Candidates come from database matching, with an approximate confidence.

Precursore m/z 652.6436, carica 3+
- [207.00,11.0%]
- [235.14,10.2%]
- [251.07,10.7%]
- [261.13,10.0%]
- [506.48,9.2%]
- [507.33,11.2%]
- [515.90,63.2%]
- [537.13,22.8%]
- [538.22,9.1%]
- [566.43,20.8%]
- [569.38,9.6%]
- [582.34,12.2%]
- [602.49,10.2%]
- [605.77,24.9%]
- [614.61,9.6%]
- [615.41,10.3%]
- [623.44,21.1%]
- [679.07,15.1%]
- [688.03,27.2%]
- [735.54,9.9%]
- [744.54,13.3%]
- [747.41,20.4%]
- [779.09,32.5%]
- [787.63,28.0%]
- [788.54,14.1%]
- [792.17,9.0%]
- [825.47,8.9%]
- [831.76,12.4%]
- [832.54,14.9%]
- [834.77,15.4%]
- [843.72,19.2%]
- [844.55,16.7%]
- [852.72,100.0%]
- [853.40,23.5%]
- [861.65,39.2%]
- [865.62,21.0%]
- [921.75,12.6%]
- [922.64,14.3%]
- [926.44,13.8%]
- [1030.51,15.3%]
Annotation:
747.41: y6
1030.51: y8
515.90: y8++
566.43: y9++
623.44: y10++
688.03: y11++
744.54: y12++
861.65: y14++
235.14: b2
582.34: b5
825.47: b7
926.44: b8
605.77: b10++
735.54: y12-H2O++
779.09: y13-H2O++
832.54: b14-H2O++
207.00: a2
Putative peptide: AYFSLENTPWNTQEQK
Match confidence: secure, 99%
Calculated mass: 1954.9061 Da | Error: +1.5 ppm | Intensity explained: 46% | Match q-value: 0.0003 | Organism: Mesomycoplasma hyopneumoniae | Order taken from the database: A1-Y2, F3-S4, P9-W10, N11-K16

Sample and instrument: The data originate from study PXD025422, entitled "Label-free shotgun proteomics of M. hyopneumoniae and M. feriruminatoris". Species listed for the study: Mesomycoplasma hyopneumoniae 232 and Mycoplasma feriruminatoris. Experimental condition: strain: 232; material: cells; medium: Hayflick medium without glucose with 0.5% sodium pyruvate; time: 48 h growth. Protease: trypsin. Fragmentation by CID; spectra measured on LTQ Orbitrap Velos. Fragment tolerance: 0.5 m/z.